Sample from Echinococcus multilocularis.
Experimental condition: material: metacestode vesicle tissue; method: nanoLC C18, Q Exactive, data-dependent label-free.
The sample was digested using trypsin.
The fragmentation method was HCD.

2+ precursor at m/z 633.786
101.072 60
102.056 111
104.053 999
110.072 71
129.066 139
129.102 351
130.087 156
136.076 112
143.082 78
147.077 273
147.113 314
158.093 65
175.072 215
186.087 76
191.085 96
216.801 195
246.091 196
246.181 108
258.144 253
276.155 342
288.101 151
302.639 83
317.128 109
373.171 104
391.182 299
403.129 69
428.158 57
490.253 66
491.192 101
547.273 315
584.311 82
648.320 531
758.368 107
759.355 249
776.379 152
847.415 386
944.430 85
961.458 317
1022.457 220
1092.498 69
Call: SSMNAQTGVDEK (confidence 99%)
Modifications: none | Formula: C49H83N15O22S | Monoisotopic mass: 1265.5558 Da | Intensity explained: 84% | Source protein: Metaxin 1 (EmuJ_000092500, A0A087VYH0) | Residues: 259-270 | Precursor neutral mass: 1265.557 Da
Fragment ions: 101.072 -> imm. Q, 102.056 -> imm. E, 104.053 -> imm. M, 129.102 -> y1-18, 130.087 -> y1-17, 147.077 -> a2, 147.113 -> y1, 158.093 -> internal-NA-28, 175.072 -> b2, 186.087 -> internal-NA, 246.091 -> internal-MN, 258.144 -> y2-18, 276.155 -> y2, 288.101 -> b3-18, 317.128 -> internal-MNA, 373.171 -> y3-18, 391.182 -> y3, 403.129 -> b4-17, 490.253 -> y4, 491.192 -> b5, 547.273 -> y5, 648.320 -> y6, 758.368 -> y7-18, 759.355 -> y7-17, 776.379 -> y7, 847.415 -> y8, 944.430 -> y9-17, 961.458 -> y9, 1092.498 -> y10